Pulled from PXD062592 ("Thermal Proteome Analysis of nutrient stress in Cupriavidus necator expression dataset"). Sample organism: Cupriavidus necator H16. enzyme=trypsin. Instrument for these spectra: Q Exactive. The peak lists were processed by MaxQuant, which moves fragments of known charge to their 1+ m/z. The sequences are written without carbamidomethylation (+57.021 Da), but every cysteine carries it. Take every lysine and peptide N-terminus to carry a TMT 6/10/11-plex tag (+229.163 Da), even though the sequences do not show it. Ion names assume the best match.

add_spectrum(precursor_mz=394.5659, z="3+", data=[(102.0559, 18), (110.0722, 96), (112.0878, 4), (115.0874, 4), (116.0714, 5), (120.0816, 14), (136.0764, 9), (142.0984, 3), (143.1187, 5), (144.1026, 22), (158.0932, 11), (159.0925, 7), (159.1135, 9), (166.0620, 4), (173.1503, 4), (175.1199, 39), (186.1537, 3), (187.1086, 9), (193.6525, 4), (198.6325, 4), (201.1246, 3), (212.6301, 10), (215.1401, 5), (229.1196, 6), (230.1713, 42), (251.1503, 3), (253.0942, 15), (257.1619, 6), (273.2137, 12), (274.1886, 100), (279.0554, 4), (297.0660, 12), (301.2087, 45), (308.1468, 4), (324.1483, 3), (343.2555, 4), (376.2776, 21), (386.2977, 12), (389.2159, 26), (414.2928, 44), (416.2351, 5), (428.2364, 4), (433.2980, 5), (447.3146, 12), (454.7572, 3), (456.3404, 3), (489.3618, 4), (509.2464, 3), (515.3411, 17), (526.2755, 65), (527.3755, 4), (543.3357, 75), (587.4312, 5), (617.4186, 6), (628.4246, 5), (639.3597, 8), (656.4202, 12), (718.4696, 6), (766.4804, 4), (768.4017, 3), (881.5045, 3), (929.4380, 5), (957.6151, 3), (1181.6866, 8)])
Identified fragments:
  102.0559 immonium E
  110.0722 immonium H
  112.0878 immonium R-NH3
  158.0932 y1-NH3
  175.1199 y1
  230.1713 whole tag
  251.1503 internal-IH
  253.0942 internal-HD
  257.1619 y2-NH3
  273.2137 a1
  274.1886 y2
  301.2087 b1
  386.2977 a2
  389.2159 y3
  414.2928 b2
  454.7572 b6++
  509.2464 y4-NH3
  515.3411 a3
  526.2755 y4
  543.3357 b3
  628.4246 a4
  639.3597 y5
  656.4202 b4
  768.4017 y6
  1181.6866 prec
Sequence: AIEIHDVR
Reliability: almost certain
Modified residues: only the fixed ones | Chemical formula: C49[13C]4H89N14[15N]O15 | Calculated monoisotopic mass: 1180.6767 Da | Matched intensity: 73% | Bond coverage: 7 of 7 | Precursor neutral mass: 1180.676 Da | Residues the ladder does not order: none